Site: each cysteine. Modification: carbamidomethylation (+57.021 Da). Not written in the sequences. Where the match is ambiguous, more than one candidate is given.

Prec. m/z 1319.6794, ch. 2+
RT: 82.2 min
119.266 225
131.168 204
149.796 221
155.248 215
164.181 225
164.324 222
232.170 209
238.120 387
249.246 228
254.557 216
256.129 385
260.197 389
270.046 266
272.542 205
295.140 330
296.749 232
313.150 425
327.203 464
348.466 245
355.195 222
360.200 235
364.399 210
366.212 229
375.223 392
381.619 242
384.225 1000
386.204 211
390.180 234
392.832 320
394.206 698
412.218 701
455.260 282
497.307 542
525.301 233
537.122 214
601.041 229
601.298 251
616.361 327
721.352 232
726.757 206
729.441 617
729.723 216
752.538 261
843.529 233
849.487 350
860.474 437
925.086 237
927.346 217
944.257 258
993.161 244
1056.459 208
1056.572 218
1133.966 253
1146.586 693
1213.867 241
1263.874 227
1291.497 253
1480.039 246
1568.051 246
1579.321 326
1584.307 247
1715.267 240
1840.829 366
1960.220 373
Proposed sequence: GPTGVIATTMTDSFLTGQMLLQDLK (90%)
Modified residues: none
Elemental formula: C115H192N28O38S2
Backbone bonds with an ion: 9 of 24
Protein: NADPH:adrenodoxin oxidoreductase, mitochondrial (FDXR, P22570)
Residues: 402-426
Species: Homo sapiens
Neutral mass: 2637.344 Da
Fragment annotation:
* 384.225 = a(5)
* 412.218 = b(5)
* 394.206 = b(5)-H2O
* 729.441 = y(6)
* 497.307 = a(6)
* 860.474 = y(7)
* 313.150 = b(4)
* 375.223 = y(3)
* 260.197 = y(2)
* 238.120 = b(3)-H2O
* 256.129 = b(3)
* 295.140 = b(4)-H2O
* 616.361 = y(5)
* 525.301 = b(6)
* 355.195 = internal PTGV

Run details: Sample origin: Homo sapiens. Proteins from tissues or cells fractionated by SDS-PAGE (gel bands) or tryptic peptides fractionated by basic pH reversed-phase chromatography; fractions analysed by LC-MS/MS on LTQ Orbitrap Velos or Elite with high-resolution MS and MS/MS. Sample conditions: clinical group: histologically normal; time: adult; material: ovary; extract: basic reversed-phase peptide fractionation; method: basic reversed-phase fractionation, LTQ Orbitrap Elite; fraction: 09. Digested with trypsin. How were the ions fragmented? By HCD.